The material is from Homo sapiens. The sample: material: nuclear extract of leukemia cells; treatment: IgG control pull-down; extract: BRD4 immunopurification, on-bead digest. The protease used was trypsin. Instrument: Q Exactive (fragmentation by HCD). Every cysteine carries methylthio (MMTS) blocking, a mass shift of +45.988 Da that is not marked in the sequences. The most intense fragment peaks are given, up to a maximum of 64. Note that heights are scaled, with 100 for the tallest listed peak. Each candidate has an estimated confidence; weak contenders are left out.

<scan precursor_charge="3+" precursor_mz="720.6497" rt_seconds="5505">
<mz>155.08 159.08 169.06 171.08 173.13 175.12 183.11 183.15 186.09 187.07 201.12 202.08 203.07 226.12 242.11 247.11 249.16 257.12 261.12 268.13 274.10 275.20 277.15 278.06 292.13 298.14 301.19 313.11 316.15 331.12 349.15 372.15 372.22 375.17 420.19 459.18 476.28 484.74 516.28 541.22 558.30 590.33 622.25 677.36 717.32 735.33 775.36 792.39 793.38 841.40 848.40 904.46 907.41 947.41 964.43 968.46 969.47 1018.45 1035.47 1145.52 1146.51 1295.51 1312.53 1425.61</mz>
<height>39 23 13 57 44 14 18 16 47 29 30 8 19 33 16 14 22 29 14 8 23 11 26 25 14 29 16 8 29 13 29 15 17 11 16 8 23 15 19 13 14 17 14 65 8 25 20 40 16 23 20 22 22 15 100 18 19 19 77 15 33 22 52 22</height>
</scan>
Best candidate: LSDAGQYLCQAGDDSNSNKK, 99%
PTMs: only the fixed ones | Bond coverage: 12 of 19 | Protein match: Polymeric immunoglobulin receptor (PIGR, P01833) | Residues: 212-231
Fragment assignments: int DA-CO 159.08 | a2 173.13 | b2-H2O 183.11 | int GQ 186.09 | int DA 187.07 | b2 201.12 | int SN 202.08 | int SD 203.07 | int YL-CO 249.16 | int AGQ 257.12 | int SDA 274.10 | y2 275.20 | int YL 277.15 | int CQ 278.06 | int QY 292.13 | b3-H2O 298.14 | b3 316.15 | int SDAG 331.12 | int GQY 349.15 | int DAGQ 372.15 | y3-NH3 372.22 | int AGQY 420.19 | y4 476.28 | y5 590.33 | y6 677.36 | b7-H2O 717.32 | b7 735.33 | y7-NH3 775.36 | y7 792.39 | y8 907.41 | y9-NH3 947.41 | y9 964.43 | y10-NH3 1018.45 | y10 1035.47 | y11-H2O 1145.52 | y11-NH3 1146.51 | y12-NH3 1295.51 | y12 1312.53 | y13 1425.61